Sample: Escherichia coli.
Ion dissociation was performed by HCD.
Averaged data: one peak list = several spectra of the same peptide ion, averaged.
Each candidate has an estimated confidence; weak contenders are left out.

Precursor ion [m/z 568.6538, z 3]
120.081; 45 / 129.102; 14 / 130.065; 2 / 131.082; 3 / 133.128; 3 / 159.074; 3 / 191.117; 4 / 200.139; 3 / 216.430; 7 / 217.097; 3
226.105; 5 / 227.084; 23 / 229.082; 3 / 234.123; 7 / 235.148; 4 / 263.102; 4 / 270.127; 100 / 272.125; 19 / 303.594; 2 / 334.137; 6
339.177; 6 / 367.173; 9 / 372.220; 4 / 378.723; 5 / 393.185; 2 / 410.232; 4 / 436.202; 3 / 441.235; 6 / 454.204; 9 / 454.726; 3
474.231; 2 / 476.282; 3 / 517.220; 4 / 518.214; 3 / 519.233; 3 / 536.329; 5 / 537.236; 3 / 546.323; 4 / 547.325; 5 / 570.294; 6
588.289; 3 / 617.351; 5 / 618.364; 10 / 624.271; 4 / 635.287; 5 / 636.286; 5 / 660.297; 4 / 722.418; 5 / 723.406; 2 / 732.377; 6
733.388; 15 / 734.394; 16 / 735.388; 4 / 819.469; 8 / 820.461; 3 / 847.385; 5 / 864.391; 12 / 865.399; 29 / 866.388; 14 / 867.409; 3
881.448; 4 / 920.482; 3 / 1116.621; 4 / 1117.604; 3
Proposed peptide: NFGK[Label:2H(4)]HPVTPWGVQTK[Label:2H(4)] [fairly high]
PTMs: a SILAC label on K4 and a SILAC label on K15
Molecular formula: C79H110[2H]8N22O20
Matched intensity: 21%
Bonds covered: 5 of 14
Protein match: Large ribosomal subunit protein uL2 (rplB, P60422)
Protein positions: 239-253
Fragment annotation:
* 120.081 = imm F
* 133.128 = y1-H2O
* 234.123 = a2
* 235.148 = y2-NH3
* 410.232 = y7²⁺
* 536.329 = y5
* 570.294 = b5-H2O
* 618.364 = y11-H2O²⁺
* 722.418 = y6
* 819.469 = y7
* 820.461 = y7 isotope
* 920.482 = y8
* 1116.621 = y10